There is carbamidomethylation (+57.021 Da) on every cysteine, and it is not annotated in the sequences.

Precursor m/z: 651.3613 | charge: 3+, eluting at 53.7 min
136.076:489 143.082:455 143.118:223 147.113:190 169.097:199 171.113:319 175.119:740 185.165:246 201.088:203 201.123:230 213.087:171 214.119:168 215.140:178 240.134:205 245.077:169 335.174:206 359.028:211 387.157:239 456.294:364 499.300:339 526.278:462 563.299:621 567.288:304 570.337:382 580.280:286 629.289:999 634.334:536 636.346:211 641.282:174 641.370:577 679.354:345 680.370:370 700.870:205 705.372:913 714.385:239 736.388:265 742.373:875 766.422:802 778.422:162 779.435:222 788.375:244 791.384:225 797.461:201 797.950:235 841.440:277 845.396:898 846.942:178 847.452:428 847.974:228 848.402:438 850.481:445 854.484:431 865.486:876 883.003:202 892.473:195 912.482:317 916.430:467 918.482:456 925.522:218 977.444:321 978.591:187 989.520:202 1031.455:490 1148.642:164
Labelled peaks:
- y7, 705.37
- y1, 175.12
- y5, 563.30
- y7-CH4SO, 641.37
- y6, 634.33
- y10, 918.48
- b11, 850.48
- y10-CH4SO, 854.48
- y6-CH4SO, 570.34
- y5-CH4SO, 499.30
- b2, 171.11
- a2, 143.12
- b10, 779.44
- y11-CH4SO, 925.52
- int(PAA), 240.13
- y11, 989.52
- y9-CH4SO, 797.46
- int(AAA), 214.12
- b15, 1148.64
Assignment: IGIPAAAGAGALAGGVAAGM[Oxidation]ALR, probability 90%
Mods: oxidation on M20
Precursor mass error: -2.7 ppm
Intensity explained: 32%
Bonds covered: 10 of 22
Protein match: Phosphoserine phosphatase (serB, Q0RS21)
Position in protein: 243-265
Protein's organism: Frankia alni
Measured neutral mass: 1951.062 Da
Order not shown by the fragments: I1-G2, I3-G10, G19-L22

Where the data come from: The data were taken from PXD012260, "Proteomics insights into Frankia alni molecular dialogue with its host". Species: Frankia alni ACN14a. The sample: strain: ACN14a. Digest: trypsin. What were the spectra measured on? Q Exactive.